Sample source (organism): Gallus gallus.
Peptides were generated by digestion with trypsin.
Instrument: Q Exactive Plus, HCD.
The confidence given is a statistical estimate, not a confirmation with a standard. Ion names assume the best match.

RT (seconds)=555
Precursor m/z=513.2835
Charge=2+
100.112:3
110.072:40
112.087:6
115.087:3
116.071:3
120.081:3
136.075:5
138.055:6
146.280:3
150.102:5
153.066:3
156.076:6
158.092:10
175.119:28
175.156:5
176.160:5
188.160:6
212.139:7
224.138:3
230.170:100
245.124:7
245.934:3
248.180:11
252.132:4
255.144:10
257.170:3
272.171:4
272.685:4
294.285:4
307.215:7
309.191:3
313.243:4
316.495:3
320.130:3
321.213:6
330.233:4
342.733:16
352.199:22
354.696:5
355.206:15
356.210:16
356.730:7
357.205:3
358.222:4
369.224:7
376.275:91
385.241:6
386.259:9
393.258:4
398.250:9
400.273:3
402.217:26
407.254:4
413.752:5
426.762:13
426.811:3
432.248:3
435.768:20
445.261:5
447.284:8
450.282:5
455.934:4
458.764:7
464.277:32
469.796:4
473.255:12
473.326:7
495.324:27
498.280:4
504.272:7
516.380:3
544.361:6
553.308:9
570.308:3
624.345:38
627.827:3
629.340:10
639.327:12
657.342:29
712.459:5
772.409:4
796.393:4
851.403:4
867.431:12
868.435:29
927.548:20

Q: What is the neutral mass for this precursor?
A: (m/z − 1.00728) × 2 = 1024.552 Da.

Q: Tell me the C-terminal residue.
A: Arginine (R)

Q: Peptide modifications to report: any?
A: Yes, list a TMT 6/10/11-plex tag on the N-terminus.

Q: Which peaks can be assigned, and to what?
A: 175.119 = y1 +R | 272.171 = y2 +P | 369.224 = y3 +P | 553.308 = y5 +PS | 624.345 = y6 +A | 402.217 = b2 +[TMT6plex]-GD | 473.255 = b3 +A | 570.308 = b4 +P | 657.342 = b5 +S | 158.092 = y1-NH3 | 255.144 = y2-NH3 | 352.199 = y3-NH3 | 639.327 = b5-H2O | 445.261 = a3 | 629.340 = a5 | 504.272 = p-H2O(2+) | 112.087 = immonium R-NH3 | 230.170 = intact tag

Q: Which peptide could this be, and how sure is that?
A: [TMT6plex]-GDAPSPPR
Estimated confidence: 99%
Other possibilities: none close

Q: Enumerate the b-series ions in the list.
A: b2, b3, b4 and b5.

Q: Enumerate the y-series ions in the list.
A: y1, y2, y3, y5 and y6.

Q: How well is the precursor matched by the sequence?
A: Theory gives m/z 513.2825; the error is then +1.9 ppm.